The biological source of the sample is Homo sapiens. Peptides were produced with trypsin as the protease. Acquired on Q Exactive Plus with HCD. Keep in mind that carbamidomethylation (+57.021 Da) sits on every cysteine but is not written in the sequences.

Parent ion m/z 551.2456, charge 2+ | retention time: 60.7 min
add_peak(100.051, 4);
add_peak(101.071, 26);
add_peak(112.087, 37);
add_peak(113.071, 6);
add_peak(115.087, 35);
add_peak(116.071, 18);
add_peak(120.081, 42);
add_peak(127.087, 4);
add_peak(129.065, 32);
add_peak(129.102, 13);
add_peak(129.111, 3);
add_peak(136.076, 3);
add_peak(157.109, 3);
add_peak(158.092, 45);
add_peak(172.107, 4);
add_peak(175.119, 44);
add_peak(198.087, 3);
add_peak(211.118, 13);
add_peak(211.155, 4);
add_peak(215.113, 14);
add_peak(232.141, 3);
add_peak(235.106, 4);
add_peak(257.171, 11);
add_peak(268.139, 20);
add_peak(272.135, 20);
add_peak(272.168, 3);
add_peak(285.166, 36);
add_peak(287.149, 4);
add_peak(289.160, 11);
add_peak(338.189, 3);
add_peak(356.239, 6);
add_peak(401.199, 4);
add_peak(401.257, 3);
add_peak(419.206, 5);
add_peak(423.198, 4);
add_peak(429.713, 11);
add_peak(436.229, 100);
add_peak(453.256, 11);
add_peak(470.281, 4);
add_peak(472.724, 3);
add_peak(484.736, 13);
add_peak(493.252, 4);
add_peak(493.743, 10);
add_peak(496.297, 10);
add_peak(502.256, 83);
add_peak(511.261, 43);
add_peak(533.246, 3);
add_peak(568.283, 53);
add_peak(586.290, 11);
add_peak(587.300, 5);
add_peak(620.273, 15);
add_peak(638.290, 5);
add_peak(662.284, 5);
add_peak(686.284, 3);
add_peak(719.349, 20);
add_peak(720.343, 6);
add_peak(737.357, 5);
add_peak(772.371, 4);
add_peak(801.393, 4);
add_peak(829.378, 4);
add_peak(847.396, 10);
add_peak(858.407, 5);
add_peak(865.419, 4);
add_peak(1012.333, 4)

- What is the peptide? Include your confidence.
  1. GARVS[+79.9663]DFGGR, probability 0.99

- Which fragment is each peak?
  436.229	y4
502.256	precursor-H3PO4(2+)
568.283	b6-H3PO4
158.092	y1-NH3
175.119	y1
120.081	Imm-F
112.087	Imm-R-NH3
285.166	b3
129.065	b2
101.071	a2
272.135	y3-NH3
268.139	b3-NH3
719.349	y7-H3PO4
620.273	y6-H3PO4
215.113	y2-NH3
257.171	a3
453.256	b5-H3PO4
289.160	y3
419.206	y4-NH3
772.371	b8-H3PO4
533.246	y5-H2O
232.141	y2
157.109	y1-H2O